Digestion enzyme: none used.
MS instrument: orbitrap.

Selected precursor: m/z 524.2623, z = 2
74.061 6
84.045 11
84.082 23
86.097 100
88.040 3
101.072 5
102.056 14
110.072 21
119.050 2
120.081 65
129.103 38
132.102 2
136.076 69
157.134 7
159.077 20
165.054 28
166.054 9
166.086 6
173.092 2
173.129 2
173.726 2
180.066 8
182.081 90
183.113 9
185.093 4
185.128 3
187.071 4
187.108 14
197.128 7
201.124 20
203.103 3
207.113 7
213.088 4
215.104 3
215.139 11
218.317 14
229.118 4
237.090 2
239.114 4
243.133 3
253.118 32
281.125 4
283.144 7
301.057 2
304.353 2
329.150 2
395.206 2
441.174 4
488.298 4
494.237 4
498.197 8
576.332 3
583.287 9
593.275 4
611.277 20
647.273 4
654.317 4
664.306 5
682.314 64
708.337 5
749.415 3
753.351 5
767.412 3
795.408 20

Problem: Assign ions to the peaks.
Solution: 182.081 = y(1), 253.118 = y(2), 441.174 = b(4), 498.197 = b(5), 611.277 = b(6), 682.314 = b(7), 795.408 = b(8), 593.275 = b(6)-H2O, 664.306 = b(7)-H2O, 583.287 = a(6), 157.134 = internal IA-CO, 185.128 = internal IA, 239.114 = internal TH, 74.061 = imm T, 86.097 = imm L/I, 88.040 = imm D, 110.072 = imm H, 136.076 = imm Y

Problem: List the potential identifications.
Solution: STHDGIAIAY (0.99)

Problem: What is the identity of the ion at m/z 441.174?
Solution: The annotation at m/z 441.174 is b(4), which stands for the first 4 residues (STHD), charge 1+.

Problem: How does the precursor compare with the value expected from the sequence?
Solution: The calculated m/z equals 524.2589; accordingly, the error equals +6.5 ppm.

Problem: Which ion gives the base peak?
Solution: At m/z 86.097: imm L/I, corresponding to the immonium ion of leucine or isoleucine.

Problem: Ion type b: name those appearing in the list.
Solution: b4, b5, b6, b7 and b8.